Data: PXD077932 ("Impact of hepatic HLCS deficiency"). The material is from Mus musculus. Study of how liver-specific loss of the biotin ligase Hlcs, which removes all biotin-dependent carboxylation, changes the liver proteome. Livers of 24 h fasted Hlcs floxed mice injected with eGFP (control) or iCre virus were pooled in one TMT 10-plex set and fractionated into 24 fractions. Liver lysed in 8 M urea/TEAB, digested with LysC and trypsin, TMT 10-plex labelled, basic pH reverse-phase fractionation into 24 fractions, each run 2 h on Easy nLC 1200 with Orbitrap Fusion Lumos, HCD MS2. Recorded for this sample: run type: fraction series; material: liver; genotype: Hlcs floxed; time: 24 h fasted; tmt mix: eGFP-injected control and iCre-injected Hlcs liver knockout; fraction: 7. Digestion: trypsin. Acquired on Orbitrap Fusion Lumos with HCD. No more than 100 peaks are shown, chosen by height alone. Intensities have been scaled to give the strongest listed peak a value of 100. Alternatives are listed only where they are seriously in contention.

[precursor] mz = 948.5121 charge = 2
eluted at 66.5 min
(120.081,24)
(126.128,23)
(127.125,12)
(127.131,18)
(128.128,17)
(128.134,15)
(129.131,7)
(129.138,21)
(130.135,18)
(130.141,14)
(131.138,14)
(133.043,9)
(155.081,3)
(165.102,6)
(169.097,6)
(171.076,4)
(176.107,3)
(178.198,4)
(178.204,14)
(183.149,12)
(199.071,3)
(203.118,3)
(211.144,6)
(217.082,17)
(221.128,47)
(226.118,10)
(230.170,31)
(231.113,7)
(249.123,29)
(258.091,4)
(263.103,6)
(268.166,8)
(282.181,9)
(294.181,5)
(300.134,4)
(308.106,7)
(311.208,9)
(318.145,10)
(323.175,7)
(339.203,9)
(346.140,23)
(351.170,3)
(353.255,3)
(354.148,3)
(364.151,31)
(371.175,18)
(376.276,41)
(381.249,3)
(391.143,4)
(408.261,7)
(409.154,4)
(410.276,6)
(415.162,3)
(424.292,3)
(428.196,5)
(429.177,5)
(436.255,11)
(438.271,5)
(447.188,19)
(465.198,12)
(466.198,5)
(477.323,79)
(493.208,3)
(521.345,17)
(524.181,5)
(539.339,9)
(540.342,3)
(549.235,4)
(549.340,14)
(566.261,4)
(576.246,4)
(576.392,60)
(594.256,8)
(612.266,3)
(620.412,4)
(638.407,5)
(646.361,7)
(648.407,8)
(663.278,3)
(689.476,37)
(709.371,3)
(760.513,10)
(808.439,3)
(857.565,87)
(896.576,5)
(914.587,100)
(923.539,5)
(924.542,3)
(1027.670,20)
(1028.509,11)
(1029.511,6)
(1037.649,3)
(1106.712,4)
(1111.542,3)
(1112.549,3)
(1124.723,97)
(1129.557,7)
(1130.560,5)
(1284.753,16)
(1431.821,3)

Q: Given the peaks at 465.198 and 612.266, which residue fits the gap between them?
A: gap=147.068; residue=phenylalanine (F); residue mass=147.068

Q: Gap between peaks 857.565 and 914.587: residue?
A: Delta = 57.022; match: glycine (G) (residue mass 57.021).

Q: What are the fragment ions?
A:
376.276  y1
477.323  y2
576.392  y3
689.476  y4
760.513  y5
857.565  y6
914.587  y7
1027.670  y8
1124.723  y9
1284.753  y10
1431.821  y11
249.123  b2
364.151  b3
465.198  b4
612.266  b5
896.576  y7-H2O
1106.712  y9-H2O
231.113  b2-H2O
346.140  b3-H2O
447.188  b4-H2O
594.256  b5-H2O
221.128  a2
155.081  internal-GP
169.097  internal-PA
183.149  internal-PL-CO
199.071  internal-DT-H2O
211.144  internal-PL
217.082  internal-DT
226.118  internal-GPA
258.091  internal-C[+57.0215]P
263.103  internal-FD
268.166  internal-PLG
282.181  internal-PAL
308.106  internal-FC[+57.0215]
339.203  internal-LGPA
371.175  internal-C[+57.0215]PL
381.249  internal-PALV
391.143  internal-TFC[+57.0215]-H2O
409.154  internal-TFC[+57.0215]
428.196  internal-C[+57.0215]PLG
436.255  internal-PLGPA
524.181  internal-DTFC[+57.0215]
549.340  internal-PLGPAL
120.081  F immonium
133.043  C(cam) immonium
230.170  tag ion
126.128  tag reporter
127.125  tag reporter
127.131  tag reporter
128.128  tag reporter
128.134  tag reporter
129.131  tag reporter
129.138  tag reporter
130.135  tag reporter
130.141  tag reporter
131.138  tag reporter
466.198  b4 13C

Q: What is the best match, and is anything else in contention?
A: TFDTFC[+57.0215]PLGPALVTK[+229.1629] [secure]

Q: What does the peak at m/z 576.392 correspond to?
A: m/z 576.392, ion y3, the last 3 residues (VTK), charge 1+.

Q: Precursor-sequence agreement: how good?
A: The m/z calculates to 948.5106, so the error is +1.6 ppm.

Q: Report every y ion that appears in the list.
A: y1, y2, y3, y4, y5, y6, y7, y8, y9, y10 and y11.

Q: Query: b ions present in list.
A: b2, b3, b4 and b5.